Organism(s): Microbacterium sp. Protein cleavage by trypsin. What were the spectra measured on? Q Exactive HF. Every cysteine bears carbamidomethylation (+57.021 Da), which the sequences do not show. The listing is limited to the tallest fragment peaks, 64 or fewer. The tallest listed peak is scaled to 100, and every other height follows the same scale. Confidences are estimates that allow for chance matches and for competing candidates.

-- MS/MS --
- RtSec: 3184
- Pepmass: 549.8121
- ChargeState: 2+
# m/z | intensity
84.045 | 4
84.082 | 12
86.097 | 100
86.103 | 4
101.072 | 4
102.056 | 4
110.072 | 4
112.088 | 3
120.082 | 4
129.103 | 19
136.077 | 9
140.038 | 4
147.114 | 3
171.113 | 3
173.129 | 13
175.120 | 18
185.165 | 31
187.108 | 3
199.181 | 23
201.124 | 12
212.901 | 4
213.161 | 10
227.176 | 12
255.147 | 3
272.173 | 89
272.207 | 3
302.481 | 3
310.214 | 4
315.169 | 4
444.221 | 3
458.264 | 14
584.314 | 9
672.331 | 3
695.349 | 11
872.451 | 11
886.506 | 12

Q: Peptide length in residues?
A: Residue count: 10.

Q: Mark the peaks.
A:
175.120	y1
272.173	y2
444.221	y4
672.331	y6
872.451	y8
227.176	b2
255.147	y2-NH3
310.214	b3-H2O
199.181	a2
173.129	internal TV-CO
185.165	internal VL-CO
201.124	internal TV
213.161	internal VL
86.097	immonium L/I
112.088	immonium R-NH3

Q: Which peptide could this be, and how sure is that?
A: ILTVLDGDPR
Chance of being right: 99%

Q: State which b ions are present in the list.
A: b2.